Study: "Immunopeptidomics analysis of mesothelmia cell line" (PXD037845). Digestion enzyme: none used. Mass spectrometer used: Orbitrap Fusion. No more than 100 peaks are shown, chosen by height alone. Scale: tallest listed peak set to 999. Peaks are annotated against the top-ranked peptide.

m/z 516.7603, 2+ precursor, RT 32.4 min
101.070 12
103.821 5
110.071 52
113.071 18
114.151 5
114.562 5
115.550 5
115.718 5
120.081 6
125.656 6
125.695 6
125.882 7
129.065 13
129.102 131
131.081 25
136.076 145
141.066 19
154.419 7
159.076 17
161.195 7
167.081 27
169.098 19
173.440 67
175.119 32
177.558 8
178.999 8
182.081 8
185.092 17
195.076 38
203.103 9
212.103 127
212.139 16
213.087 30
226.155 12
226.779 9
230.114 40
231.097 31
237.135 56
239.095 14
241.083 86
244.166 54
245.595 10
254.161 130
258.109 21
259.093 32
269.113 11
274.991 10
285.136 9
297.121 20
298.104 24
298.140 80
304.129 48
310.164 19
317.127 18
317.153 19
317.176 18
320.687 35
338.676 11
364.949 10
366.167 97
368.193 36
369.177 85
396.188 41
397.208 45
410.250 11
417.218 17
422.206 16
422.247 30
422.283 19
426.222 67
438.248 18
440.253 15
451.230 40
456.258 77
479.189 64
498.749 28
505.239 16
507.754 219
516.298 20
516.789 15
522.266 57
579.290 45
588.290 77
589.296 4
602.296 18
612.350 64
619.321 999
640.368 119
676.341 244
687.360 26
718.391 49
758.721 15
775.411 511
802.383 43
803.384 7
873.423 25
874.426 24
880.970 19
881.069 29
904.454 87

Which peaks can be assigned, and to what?
182.081 is y1 +Y, 269.113 is y2 +S, 366.167 is y3 +P, 522.266 is y4 +R, 619.321 is y5 +P, 310.164 is y5²⁺, 718.391 is y6 +V, 775.411 is y7 +G, 904.454 is y8 +E, 258.109 is b2 +QE, 426.222 is b8²⁺, 505.239 is y4-NH3, 602.296 is y5-NH3, 241.083 is b2-NH3, 297.121 is b3-H2O, 298.104 is b3-NH3, 396.188 is b4-H2O, 417.218 is b8-H2O²⁺, 101.070 is a1, 230.114 is a2, 507.754 is precursor-H2O²⁺, 167.081 is int. PS-H2O, 185.092 is int. PS, 254.161 is int. PR, 410.250 is int. GVPR, 438.248 is int. PRPS, 136.076 is imm Y

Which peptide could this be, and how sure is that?
QEGVPRPSY, 99%
Probable second peptide in the scan: GTADVHFER, charge 2, m/z 516.25; its peaks: 159.076 is b2, 175.119 is y1, 451.230 is y3, 588.290 is y4, 687.360 is y5, 802.383 is y6, 873.423 is y7